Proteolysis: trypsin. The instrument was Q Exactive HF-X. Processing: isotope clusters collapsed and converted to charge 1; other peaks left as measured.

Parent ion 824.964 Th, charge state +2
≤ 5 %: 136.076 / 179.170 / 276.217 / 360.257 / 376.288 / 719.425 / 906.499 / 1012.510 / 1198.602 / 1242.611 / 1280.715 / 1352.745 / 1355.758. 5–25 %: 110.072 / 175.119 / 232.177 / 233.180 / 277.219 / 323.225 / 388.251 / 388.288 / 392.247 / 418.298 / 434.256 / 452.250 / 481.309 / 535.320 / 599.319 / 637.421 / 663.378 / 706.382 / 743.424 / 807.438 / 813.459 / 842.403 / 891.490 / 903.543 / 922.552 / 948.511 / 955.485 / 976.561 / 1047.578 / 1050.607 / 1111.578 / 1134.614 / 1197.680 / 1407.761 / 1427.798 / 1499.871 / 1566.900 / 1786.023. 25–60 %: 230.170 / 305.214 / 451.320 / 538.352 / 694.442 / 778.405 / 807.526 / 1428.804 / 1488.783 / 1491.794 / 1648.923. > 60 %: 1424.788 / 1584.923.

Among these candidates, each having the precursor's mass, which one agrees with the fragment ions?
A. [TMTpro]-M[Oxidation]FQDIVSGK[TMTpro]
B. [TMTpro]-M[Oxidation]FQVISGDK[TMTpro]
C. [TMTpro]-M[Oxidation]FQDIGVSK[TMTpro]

Candidate C. Ion types: b and y; matched: 11 for A, 7 for B and 15 for C.

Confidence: almost certain
Assigned peaks:
  305.21 cleaved tag
  451.32 y1
  452.25 b1
  535.32 b2-CH4SO
  538.35 y2
  599.32 b2
  637.42 y3
  663.38 b3-CH4SO
  694.44 y4
  778.41 b4-CH4SO
  807.53 y5
  842.40 b4
  891.49 b5-CH4SO
  922.55 y6
  948.51 b6-CH4SO
  955.49 b5
  1012.51 b6
  1047.58 b7-CH4SO
  1050.61 y7
  1111.58 b7
  1134.61 b8-CH4SO
  1197.68 y8
  1198.60 b8
  1648.92 prec